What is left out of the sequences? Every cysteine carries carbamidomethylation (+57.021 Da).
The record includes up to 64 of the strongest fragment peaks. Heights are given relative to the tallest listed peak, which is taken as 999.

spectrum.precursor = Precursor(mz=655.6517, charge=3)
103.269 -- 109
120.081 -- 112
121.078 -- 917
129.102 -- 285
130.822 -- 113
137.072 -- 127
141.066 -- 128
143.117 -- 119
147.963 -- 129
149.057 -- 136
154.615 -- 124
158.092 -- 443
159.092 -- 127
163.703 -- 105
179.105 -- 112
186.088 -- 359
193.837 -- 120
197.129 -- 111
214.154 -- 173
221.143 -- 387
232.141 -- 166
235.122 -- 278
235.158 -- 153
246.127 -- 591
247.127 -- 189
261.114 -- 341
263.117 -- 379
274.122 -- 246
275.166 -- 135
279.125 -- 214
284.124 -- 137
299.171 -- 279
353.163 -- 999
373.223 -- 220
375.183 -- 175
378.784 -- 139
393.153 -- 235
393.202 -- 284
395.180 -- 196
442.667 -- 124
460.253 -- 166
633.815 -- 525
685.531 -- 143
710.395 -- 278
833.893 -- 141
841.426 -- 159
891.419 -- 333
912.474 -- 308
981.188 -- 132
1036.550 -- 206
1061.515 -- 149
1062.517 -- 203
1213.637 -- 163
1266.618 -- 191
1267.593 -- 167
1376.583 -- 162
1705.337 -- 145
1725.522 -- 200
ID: NALGLDDPDAAAMHIEVGR
P(correct): 90%
Modified residues: none | Theoretical neutral mass: 1963.9422 Da | Backbone bonds with an ion: 8 of 18 | Precursor neutral mass: 1963.933 Da | Residues the ladder does not order: N1-A2, G4-D7, P8-A11, H14-I15, E16-V17, G18-R19
Annotation:
232.141 y2
460.253 y4
710.395 y6
841.426 y7
912.474 y8
1266.618 y12
633.815 y12^2+
833.893 y16^2+
186.088 b2
299.171 b3
1036.550 y10-18
158.092 a2
274.122 AAM internal
284.124 PDA internal

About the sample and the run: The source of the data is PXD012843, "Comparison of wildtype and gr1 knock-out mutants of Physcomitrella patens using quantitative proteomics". The sample was sourced from Physcomitrium patens. Recorded for this sample: material: protonema; treatment: low light; mixed genotypes: wild type background (plastid roGFP2 sensor line) and gr1 knockout. Protease: trypsin. Fragmentation by HCD; spectra measured on Q Exactive.